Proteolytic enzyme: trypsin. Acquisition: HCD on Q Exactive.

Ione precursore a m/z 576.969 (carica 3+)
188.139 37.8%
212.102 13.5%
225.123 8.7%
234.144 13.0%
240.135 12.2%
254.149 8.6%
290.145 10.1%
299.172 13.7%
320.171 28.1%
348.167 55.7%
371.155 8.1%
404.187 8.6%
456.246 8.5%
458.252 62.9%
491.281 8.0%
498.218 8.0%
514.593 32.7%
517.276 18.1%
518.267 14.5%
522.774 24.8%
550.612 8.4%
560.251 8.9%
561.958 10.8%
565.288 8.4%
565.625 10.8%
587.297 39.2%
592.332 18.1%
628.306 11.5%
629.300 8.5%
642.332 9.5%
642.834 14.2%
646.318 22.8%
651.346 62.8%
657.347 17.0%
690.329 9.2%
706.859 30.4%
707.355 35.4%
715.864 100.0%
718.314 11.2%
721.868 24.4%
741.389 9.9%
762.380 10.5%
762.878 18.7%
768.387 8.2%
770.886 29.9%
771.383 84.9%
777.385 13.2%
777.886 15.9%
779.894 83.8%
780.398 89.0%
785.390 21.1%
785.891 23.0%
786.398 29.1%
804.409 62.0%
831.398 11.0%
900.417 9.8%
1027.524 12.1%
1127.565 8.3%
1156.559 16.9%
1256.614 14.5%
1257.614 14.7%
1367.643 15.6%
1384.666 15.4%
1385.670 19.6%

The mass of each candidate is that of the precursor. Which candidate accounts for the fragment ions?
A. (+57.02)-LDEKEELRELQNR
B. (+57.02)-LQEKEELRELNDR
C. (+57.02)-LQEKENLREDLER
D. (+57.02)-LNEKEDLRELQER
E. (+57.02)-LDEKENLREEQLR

The peptide is (+57.02)-LQEKEELRELNDR (B). b and y ions matched in the spectrum: 2 for A, 12 for B, 7 for C, 2 for D and 2 for E.

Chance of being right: 0.85
Matched peaks: 290.15: y(2) | 299.17: b(2) | 404.19: y(3) | 458.25: y(7) 2+ | 517.28: y(4) | 522.77: y(8) 2+ | 587.30: y(9) 2+ | 628.31: y(5)-H2O | 642.33: y(10)-H2O 2+ | 642.83: y(10)-NH3 2+ | 646.32: y(5) | 651.35: y(10) 2+ | 706.86: y(11)-H2O 2+ | 707.36: y(11)-NH3 2+ | 715.86: y(11) 2+ | 770.89: y(12)-H2O 2+ | 771.38: y(12)-NH3 2+ | 777.89: b(12) 2+ | 779.89: y(12) 2+ | 780.40: y(12) 2+ 13C | 785.39: y(6)-NH3 | 1027.52: y(8)-NH3 | 1156.56: y(9)-NH3